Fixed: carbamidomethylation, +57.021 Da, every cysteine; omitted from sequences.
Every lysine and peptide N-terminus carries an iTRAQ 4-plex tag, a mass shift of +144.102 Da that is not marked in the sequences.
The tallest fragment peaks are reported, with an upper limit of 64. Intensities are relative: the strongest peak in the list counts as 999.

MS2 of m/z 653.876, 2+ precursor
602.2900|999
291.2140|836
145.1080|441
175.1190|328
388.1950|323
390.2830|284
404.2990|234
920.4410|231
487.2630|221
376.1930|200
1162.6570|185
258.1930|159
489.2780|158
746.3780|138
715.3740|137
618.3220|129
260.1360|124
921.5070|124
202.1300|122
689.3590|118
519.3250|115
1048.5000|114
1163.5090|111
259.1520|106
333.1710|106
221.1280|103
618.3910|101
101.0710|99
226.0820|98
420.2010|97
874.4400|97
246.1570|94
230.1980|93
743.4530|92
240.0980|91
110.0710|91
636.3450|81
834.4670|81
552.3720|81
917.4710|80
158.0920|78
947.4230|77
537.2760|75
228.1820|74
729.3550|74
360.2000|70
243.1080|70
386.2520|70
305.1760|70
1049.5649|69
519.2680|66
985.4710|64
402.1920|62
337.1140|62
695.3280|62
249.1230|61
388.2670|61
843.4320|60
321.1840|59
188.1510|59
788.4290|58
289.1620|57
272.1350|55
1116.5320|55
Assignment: LQSSEVEVK 99%
Chemical formula: C51[13C]6H99N13[15N]2O19
Calculated mass: 1305.7384 Da
Bond coverage: 7 of 8
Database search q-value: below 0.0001
Precursor neutral mass: 1305.737 Da
Residues whose order the peaks leave open: S4-E5
Ions assigned: 291.2140 y1, 390.2830 y2, 519.3250 y3, 618.3910 y4, 834.4670 y6, 921.5070 y7, 1049.5649 y8, 258.1930 b1, 386.2520 b2, 689.3590 b5, 788.4290 b6, 917.4710 b7, 230.1980 a1, 101.0710 immonium Q, 145.1080 intact tag

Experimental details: Sample from Mus musculus. Experimental condition: material: sperm; itraq mix: Cmtm4 knockout and wild type. Protease: trypsin. Data acquired on Q Exactive.